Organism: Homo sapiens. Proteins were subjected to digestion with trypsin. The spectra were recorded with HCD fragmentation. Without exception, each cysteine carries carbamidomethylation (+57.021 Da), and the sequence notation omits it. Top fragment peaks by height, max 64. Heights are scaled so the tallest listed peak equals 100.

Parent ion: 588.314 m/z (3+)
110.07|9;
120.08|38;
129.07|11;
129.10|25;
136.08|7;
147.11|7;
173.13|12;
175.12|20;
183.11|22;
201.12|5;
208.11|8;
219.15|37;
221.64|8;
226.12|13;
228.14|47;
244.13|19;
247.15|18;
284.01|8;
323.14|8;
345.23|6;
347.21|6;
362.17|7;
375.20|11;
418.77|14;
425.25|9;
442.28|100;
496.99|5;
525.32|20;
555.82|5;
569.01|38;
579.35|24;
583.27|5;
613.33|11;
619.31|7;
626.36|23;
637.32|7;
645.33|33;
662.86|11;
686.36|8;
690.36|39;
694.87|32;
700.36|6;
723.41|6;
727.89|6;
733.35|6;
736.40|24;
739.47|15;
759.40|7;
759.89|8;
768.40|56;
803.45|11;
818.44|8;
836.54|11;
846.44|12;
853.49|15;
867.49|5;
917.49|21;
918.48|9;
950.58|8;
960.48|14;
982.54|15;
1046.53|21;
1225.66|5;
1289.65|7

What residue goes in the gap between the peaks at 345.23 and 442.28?
The gap comes to 97.05. The residue that fits is proline (P), residue mass 97.05.

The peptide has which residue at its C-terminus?
It is arginine (R).

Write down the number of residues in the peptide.
Residue count: 16.

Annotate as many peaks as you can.
ion	m/z
imm F	120.08
b2	129.07
y1	175.12
VF-CO internal	219.15
y4++	221.64
b3	228.14
DK internal	244.13
VF internal	247.15
y3	345.23
a4	347.21
FVD internal	362.17
b4	375.20
y4-NH3	425.25
y4	442.28
y5-CH4SO	525.32
y11-CH4SO++	613.33
y6-CH4SO	626.36
y11++	645.33
y12-CH4SO++	662.86
y12-NH3++	686.36
y6	690.36
y12++	694.87
b7-NH3	700.36
y13-CH4SO++	736.40
y13-H2O++	759.40
y13-NH3++	759.89
y13++	768.40
y7	803.45
b8	846.44
y8-CH4SO	853.49
y8	917.49
b9	960.48
y9-CH4SO	982.54
y9	1046.53
y11-CH4SO	1225.66
y11	1289.65

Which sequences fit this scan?
GAVFVDKENLTM[+15.9949]PGLR, 0.99

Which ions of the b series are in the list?
b2, b3, b4, b8 and b9.

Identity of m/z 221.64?
The identity of the m/z 221.64 peak is y4++: the last 4 residues (PGLR), charge 2+.

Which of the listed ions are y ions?
y1, y3, y4, y6, y7, y8, y9, y11, y12 and y13.